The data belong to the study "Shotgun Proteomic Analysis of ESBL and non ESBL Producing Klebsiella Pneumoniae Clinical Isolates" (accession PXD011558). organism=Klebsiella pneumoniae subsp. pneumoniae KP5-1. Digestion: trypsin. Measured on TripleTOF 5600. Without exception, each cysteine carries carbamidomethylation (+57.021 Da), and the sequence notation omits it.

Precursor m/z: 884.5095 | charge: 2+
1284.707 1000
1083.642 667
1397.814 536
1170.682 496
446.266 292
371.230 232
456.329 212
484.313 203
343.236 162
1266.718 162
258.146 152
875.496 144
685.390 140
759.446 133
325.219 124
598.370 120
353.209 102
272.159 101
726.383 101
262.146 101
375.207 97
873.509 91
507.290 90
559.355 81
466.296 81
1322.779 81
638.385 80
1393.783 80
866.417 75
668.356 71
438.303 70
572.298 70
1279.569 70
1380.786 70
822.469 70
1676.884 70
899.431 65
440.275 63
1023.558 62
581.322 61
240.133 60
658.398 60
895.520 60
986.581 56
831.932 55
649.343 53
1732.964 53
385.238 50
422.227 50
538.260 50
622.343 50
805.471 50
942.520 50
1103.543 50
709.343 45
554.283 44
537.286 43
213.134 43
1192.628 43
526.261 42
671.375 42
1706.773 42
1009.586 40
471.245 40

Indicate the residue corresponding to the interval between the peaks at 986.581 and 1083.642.
Subtraction gives 97.061, which matches the residue mass of proline (P) (97.053).

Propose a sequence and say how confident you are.
#1 VGTLINSPLNTVIALDK - 99%

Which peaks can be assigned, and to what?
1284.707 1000 [y12]
1083.642 667 [y10]
1397.814 536 [y13]
1170.682 496 [y11]
446.266 292 [y4]
371.230 232 [b4]
456.329 212 [?]
484.313 203 [b5]
343.236 162 [a4]
1266.718 162 [y12-H2O]
258.146 152 [b3]
875.496 144 [precursor-H2O(2+)]
685.390 140 [b7]
759.446 133 [y7]
325.219 124 [?]
598.370 120 [b6]
353.209 102 [b4-H2O]
272.159 101 [int GTL]
726.383 101 [?]
262.146 101 [y2]
375.207 97 [?]
873.509 91 [y8]
507.290 90 [?]
559.355 81 [y5]
466.296 81 [b5-H2O]
1322.779 81 [b13]
638.385 80 [int PLNTVI]
1393.783 80 [b14]
866.417 75 [?]
668.356 71 [b7-NH3]
438.303 70 [?]
572.298 70 [?]
1279.569 70 [?]
1380.786 70 [y13-NH3]
822.469 70 [?]
1676.884 70 [?]
899.431 65 [?]
440.275 63 [?]
1023.558 62 [?]
581.322 61 [b6-NH3]
240.133 60 [b3-H2O]
658.398 60 [y6]
895.520 60 [b9]
986.581 56 [y9]
831.932 55 [?]
649.343 53 [?]
1732.964 53 [?]
385.238 50 [?]
422.227 50 [?]
538.260 50 [?]
622.343 50 [?]
805.471 50 [?]
942.520 50 [?]
1103.543 50 [?]
709.343 45 [?]
554.283 44 [?]
537.286 43 [?]
213.134 43 [?]
1192.628 43 [b12-NH3]
526.261 42 [?]
671.375 42 [?]
1706.773 42 [?]
1009.586 40 [b10]
471.245 40 [?]

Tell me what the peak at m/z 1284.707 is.
m/z 1284.707 is y12: the last 12 residues (NSPLNTVIALDK), charge 1+.

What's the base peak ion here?
Identity of m/z 1284.707: y12 - the last 12 residues (NSPLNTVIALDK), charge 1+.

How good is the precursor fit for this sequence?
The computed m/z is 884.5144; the error is therefore -5.5 ppm.